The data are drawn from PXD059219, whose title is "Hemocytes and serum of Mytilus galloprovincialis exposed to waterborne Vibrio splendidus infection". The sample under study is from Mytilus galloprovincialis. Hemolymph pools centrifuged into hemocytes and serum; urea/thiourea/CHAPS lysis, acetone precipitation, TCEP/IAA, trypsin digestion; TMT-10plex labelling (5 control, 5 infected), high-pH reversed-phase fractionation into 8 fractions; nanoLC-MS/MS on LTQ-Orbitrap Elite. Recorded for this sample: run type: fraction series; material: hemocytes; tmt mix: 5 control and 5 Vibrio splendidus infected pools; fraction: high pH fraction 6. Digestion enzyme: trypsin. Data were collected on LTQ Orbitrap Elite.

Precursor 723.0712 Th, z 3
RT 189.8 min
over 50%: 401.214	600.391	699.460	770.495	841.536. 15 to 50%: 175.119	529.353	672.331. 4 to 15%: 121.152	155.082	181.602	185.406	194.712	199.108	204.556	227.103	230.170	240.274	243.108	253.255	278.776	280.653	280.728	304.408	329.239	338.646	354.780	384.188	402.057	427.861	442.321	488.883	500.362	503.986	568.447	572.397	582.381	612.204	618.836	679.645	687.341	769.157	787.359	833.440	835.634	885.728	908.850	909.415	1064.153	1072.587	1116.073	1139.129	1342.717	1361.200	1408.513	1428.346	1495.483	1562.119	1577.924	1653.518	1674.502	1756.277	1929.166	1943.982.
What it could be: {"(+229.16)-VLSAVAAINQALDVGDPER": "99%"}
Matched intensity: 59%
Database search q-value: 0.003
Taxon: Mytilus galloprovincialis
Observed mass: 2166.192 Da
Residues whose order the peaks leave open: I8-L12, V14-D16, P17-E18
Fragment assignments:
175.119 y1
199.108 PE-CO internal
227.103 PE internal
230.170 cleaved tag
243.108 NQ internal
329.239 b1
384.188 y3-NH3
401.214 y3
442.321 b2
529.353 b3
572.397 a4
582.381 b4-H2O
600.391 b4
672.331 y6
699.460 b5
770.495 b6
787.359 y7
841.536 b7